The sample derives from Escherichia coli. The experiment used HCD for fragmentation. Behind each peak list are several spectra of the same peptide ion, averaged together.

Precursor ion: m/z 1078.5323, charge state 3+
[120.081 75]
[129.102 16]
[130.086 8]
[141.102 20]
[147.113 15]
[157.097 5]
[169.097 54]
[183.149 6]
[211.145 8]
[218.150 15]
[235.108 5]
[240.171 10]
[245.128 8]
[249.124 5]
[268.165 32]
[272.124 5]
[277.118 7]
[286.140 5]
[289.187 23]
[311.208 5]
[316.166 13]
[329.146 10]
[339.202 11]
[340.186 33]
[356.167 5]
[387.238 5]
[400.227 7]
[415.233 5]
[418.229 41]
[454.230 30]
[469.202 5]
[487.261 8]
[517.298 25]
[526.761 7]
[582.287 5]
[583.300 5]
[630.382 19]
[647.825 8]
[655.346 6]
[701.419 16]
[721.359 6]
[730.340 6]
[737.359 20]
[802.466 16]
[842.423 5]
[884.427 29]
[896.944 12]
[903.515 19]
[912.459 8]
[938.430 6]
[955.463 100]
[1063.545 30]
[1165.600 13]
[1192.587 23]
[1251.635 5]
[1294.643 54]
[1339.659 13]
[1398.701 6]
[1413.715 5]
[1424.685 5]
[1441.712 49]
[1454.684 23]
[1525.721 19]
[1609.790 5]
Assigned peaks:
y1+: 147.113
y2+: 218.150
y3+: 289.187
y4+: 418.229
y5+: 517.298
y6+: 630.382
y7+: 701.419
y8+: 802.466
y9+: 903.515
y10+: 1063.545
y11+: 1192.587
y12+: 1339.659
y13+: 1454.684
y14+: 1525.721
y17++: 896.944
b1+: 157.097
b2+: 272.124
b3+: 329.146
b7+: 737.359
b8+: 884.427
b9+: 955.463
b10++: 526.761
b11+: 1165.600
b11++: 583.300
b12+: 1294.643
b12++: 647.825
b13+: 1441.712
b13++: 721.359
b15+: 1609.790
y1-NH3+: 130.086
b5-H2O+: 469.202
b6-H2O+: 582.287
a1+: 129.102
a13+: 1413.715
int. AP-CO: 141.102
int. AP: 169.097
int. PL-CO: 183.149
int. PL: 211.145
int. FP: 245.128
int. EF-CO: 249.124
int. PAV: 268.165
int. EF: 277.118
int. VAD: 286.140
int. FAP: 316.166
int. PAVA: 339.202
int. PLE: 340.186
int. HFA: 356.167
int. FPAV: 415.233
int. PAVAD: 454.230
int. PLEF: 487.261
int. PLEFPA: 655.346
immonium F: 120.081
Best hit: (carb)-LDGASLHFAPLEFPAVADFEC(cam)TTALVEAAK
Confidence: secure, 99%
Runners-up: none
PTMs: carbamylation on the N-terminus and carbamidomethylation on C21
Source protein: Uridine phosphorylase (udp, P12758)
Position in protein: 116-145
Protein's organism: Escherichia coli
Order not shown by the fragments: A4-H7, P14-A15